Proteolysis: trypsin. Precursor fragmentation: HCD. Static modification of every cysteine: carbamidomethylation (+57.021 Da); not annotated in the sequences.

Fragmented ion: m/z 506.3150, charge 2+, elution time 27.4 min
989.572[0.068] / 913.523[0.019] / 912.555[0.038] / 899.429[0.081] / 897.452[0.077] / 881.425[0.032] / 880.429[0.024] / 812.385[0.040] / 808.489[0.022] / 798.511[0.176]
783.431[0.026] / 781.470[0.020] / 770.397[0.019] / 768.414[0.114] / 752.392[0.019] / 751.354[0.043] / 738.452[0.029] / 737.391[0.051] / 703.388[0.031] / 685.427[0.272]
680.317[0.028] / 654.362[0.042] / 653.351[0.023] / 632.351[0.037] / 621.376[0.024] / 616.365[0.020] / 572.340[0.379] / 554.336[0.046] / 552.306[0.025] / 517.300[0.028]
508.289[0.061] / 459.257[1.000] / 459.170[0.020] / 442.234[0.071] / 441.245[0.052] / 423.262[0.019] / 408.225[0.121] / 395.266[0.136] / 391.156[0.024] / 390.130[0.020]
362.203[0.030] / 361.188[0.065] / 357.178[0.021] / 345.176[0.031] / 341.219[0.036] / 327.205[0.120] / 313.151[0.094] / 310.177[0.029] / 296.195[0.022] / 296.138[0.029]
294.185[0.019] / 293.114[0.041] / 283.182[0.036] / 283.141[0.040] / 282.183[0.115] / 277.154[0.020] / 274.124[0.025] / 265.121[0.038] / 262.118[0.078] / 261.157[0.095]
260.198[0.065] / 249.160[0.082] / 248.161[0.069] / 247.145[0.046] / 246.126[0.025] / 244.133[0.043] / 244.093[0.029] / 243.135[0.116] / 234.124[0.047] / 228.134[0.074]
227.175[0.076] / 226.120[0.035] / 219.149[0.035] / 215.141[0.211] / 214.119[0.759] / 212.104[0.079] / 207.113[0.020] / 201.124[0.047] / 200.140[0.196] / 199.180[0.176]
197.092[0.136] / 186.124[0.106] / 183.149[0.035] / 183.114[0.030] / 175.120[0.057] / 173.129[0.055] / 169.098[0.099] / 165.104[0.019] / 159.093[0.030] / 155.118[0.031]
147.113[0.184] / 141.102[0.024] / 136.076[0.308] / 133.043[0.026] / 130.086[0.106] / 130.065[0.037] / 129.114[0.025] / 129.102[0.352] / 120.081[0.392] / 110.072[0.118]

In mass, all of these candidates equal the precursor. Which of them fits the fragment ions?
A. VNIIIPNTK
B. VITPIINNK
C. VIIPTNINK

A = VNIIIPNTK.

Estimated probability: 99%
Peak assignments:
129.10: y1-18
130.09: y1-17
147.11: y1
186.12: a2
197.09: b2-17
199.18: internal II-28
200.14: internal NI-28
212.10: internal PN
214.12: b2
227.18: internal II
228.13: internal NI
248.16: y2
310.18: b3-17
313.15: internal PNT
327.21: b3
341.22: internal NII
345.18: y3-17
362.20: y3
423.26: b4-17
441.25: y4-18
442.23: y4-17
459.26: y4
554.34: y5-18
572.34: y5
685.43: y6
798.51: y7
912.56: y8
Likely co-fragmented peptide: IENFVFNK, charge 2, m/z 505.77; its peaks: b2 243.14, y2 261.16, b3 357.18, y3 408.23, y5 654.36, y7 897.45